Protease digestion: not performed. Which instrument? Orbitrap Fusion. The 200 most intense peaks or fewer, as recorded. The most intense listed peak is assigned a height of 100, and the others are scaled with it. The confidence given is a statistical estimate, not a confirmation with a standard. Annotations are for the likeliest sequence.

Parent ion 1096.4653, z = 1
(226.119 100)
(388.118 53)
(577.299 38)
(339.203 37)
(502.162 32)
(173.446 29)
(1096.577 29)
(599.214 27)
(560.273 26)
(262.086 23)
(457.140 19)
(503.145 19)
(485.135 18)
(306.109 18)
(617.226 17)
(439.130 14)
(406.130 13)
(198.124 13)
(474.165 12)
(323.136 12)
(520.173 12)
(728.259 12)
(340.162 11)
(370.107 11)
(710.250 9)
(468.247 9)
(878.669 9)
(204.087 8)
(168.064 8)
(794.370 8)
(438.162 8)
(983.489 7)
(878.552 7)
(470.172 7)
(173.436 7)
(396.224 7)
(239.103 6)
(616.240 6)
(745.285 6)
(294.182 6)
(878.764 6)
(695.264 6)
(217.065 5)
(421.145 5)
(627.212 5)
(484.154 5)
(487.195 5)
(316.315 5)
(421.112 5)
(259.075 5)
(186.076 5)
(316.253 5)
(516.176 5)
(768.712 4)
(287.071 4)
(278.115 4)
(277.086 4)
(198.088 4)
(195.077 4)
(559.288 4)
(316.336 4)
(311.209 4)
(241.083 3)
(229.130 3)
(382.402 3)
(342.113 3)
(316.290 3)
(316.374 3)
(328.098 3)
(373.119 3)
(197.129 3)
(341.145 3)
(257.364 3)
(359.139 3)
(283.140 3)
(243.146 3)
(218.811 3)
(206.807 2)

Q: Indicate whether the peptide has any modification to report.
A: Yes. The peptide carries the following: oxidation on M3.

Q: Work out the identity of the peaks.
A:
| m/z | ion |
|---|---|
| 239.103 | y2 +GY |
| 577.299 | y5 +PQL |
| 406.130 | b3 +EEM(+15.99) |
| 520.173 | b4 +N |
| 617.226 | b5 +P |
| 745.285 | b6 +Q |
| 560.273 | y5-NH3 |
| 502.162 | b4-H2O |
| 503.145 | b4-NH3 |
| 599.214 | b5-H2O |
| 728.259 | b6-NH3 |
| 794.370 | b7-CH4SO |
| 339.203 | int(PQL) |
| 340.162 | int(NPQ) |
| 359.139 | int(M(+15.99)NP) |
| 396.224 | int(PQLG) |
| 487.195 | int(M(+15.99)NPQ) |

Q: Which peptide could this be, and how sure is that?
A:
1. EEM(+15.99)NPQLGY, confident, 99%

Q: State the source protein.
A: E3 ubiquitin-protein ligase UBR3 (UBR3, Q6ZT12), residues 1514 to 1522.